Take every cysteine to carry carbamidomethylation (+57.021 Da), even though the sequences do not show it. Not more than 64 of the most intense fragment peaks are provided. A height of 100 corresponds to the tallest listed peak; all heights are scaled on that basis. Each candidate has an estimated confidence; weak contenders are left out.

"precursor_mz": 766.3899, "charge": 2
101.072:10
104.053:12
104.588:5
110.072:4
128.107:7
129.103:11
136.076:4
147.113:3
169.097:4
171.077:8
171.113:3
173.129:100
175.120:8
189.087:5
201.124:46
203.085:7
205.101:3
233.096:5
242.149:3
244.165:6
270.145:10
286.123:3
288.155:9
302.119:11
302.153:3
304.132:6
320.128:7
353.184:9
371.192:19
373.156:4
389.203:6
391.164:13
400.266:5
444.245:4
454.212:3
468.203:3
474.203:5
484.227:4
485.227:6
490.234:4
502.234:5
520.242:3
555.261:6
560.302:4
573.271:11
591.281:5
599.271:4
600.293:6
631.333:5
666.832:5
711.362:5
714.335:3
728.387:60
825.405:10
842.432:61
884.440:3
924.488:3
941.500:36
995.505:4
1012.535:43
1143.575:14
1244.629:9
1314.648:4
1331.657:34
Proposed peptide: TVSTMAVNPACRPK (prob. 99%)
Mods: only the fixed ones
Molecular formula: C63H110N20O20S2
Theoretical neutral mass: 1530.7647 Da
Precursor error: +0.4 ppm
Protein: Tripartite tricarboxylate transporter family receptor (L490_3873, A0ABR4RAC9)
Position in protein: 96-109
Observed mass: 1530.765 Da
Cleavage: one end was not made by the enzyme
Annotated peaks:
147.113,y1 +K
244.165,y2 +P
400.266,y3 +R
560.302,y4 +C
631.333,y5 +A
728.387,y6 +P
842.432,y7 +N
941.500,y8 +V
1012.535,y9 +A
1143.575,y10 +M
1244.629,y11 +T
1331.657,y12 +S
201.124,b2 +TV
288.155,b3 +S
389.203,b4 +T
520.242,b5 +M
591.281,b6 +A
129.103,y1-H2O
711.362,y6-NH3
825.405,y7-NH3
995.505,y9-NH3
270.145,b3-H2O
371.192,b4-H2O
502.234,b5-H2O
573.271,b6-H2O
173.129,a2
169.097,PA internal
171.077,ST-H2O internal
171.113,AV internal
189.087,ST internal
203.085,MA internal
205.101,TM-CO internal
233.096,TM internal
286.123,TMA-H2O internal
302.119,STM-H2O internal
302.153,MAV internal
304.132,TMA internal
320.128,STM internal
391.164,STMA internal
485.227,PACR internal
104.053,immonium M

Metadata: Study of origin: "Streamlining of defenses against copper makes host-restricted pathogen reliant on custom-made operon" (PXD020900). The sample analysed here came from Bordetella bronchiseptica. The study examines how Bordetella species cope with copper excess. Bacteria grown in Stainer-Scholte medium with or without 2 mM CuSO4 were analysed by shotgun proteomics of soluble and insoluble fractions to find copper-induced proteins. Recorded for this sample: material: cells; medium: Stainer-Scholte medium. Digest: trypsin. The instrument used was Q Exactive.